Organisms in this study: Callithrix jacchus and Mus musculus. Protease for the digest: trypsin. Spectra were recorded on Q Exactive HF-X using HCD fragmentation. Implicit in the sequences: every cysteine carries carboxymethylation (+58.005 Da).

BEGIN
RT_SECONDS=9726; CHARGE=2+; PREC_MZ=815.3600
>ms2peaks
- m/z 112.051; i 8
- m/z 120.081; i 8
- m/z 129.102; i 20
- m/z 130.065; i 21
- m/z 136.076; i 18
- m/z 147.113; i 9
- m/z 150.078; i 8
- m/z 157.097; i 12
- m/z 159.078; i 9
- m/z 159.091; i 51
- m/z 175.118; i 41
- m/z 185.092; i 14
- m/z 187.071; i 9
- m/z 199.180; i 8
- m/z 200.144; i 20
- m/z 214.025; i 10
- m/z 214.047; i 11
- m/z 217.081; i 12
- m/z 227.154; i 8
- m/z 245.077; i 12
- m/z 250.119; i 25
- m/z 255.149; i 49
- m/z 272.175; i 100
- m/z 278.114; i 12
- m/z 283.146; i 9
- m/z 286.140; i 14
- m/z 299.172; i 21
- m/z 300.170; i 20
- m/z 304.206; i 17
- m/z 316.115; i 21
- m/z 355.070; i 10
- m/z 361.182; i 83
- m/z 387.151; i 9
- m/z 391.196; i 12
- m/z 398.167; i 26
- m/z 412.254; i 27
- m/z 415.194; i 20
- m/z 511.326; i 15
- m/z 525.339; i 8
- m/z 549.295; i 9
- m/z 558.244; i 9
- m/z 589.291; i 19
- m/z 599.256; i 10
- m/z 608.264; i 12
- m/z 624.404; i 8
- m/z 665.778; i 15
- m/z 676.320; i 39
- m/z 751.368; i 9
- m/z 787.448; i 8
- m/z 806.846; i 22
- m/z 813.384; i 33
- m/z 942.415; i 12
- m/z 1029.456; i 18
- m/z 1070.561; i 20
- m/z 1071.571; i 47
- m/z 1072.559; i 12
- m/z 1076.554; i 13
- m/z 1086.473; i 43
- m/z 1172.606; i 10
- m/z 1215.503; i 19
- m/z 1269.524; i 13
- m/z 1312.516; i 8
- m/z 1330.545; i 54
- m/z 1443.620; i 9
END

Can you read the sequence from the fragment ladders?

Given a precursor m/z of 815.3600 and a charge of 2+, the neutral mass equals 1628.705 Da.

We read the y series from the C-terminus, starting from water plus a proton (19.018):
y1 175.118: +156.100 = R
y? 361.182: +186.064 = a mass that would fit W, or A + D, or E + G
y? 589.291: +228.109 = a mass that would fit D + L/I, or E + V, or M + P
y? 676.320: +87.029 = S
y? 813.384: +137.064 = H
y? 942.415: +129.031 = E
y? 1029.456: +87.041 = S
y? 1086.473: +57.017 = G
y? 1215.503: +129.030 = E
y? 1330.545: +115.042 = D
y? 1443.620: +113.075 = L/I
Intact peptide (MH+) less the final y ion: 186.09 = W

Reading the b ions from the N-terminus, with a proton (1.007) as the start:
b2 300.170: +299.163 = a mass that would fit L/I + W
b3 415.194: +115.024 = D
b? 1269.524: +854.330 = a gap (residues unknown)
Last b ion to whole peptide (MH+, less water): 342.18 = a mass that would fit R + W

Reading, N- to C-terminus: WLDEGSEHS{228.109}{186.064}R (unresolved stretches are given as masses). Read L as L or I.

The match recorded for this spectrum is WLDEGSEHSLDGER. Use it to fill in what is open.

228.109 Da is LD, whose residues add up to 228.111.
186.064 Da is GE, whose residues add up to 186.064.
Peptide mass: 1628.707 Da (calculated).

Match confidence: 99%
What each peak is: 272.175 [a2] | 361.182 [y3] | 1330.545 [y12] | 159.091 [imm. W] | 1086.473 [y10] | 175.118 [y1] | 676.320 [y6] | 813.384 [y7] | 806.846 [p-NH3^2] | 300.170 [b2] | 415.194 [b3] | 1215.503 [y11] | 589.291 [y5] | 1029.456 [y9] | 665.778 [y12^2] | 286.140 [int. LDG] | 1269.524 [b11] | 942.415 [y8] | 608.264 [y11^2] | 245.077 [int. DE] | 217.081 [int. SE] | 599.256 [y11-H2O^2] | 187.071 [int. EG] | 1443.620 [y13] | 1312.516 [y12-H2O]